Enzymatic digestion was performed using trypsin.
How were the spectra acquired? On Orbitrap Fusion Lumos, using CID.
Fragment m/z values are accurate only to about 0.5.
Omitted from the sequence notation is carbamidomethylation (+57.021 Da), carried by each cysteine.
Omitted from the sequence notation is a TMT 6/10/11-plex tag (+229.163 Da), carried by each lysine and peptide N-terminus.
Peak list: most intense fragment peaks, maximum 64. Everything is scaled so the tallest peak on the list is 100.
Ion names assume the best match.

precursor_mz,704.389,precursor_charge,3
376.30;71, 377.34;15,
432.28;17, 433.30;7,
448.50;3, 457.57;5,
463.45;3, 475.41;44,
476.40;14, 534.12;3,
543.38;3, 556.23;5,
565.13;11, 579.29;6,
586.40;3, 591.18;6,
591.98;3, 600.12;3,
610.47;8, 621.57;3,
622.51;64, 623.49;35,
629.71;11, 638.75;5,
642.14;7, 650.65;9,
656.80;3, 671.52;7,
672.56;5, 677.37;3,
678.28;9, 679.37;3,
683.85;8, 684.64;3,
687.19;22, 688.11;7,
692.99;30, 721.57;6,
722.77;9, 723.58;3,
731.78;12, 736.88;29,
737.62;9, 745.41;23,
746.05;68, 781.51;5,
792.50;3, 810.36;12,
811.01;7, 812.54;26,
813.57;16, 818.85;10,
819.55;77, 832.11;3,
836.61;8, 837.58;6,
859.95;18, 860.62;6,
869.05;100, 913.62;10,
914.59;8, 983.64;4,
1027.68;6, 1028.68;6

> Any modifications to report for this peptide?
Yes. Modification(s): oxidation on M10.

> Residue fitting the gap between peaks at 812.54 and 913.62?
The peaks are 101.08 apart, matching threonine (T) with residue mass 101.05.

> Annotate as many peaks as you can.
* 376.30 = y1 +K
* 475.41 = y2 +V
* 622.51 = y3 +F
* 721.57 = y4 +V
* 836.61 = y5 +D
* 983.64 = y6 +M[Oxidation]
* 650.65 = y9^2 +TNT
* 432.28 = b2 +SD
* 586.40 = b4 +PG
* 812.54 = b6 +LL
* 913.62 = b7 +T
* 1027.68 = b8 +N
* 565.13 = b9^2 +T
* 745.41 = b12^2 +M[Oxidation]DV
* 818.85 = b13^2 +F
* 377.34 = y1 iso1
* 476.40 = y2 iso1
* 623.49 = y3 iso1
* 813.57 = b6 iso1

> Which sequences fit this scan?
SDPGLLTNTM[Oxidation]DVFVK
Estimated confidence: 99%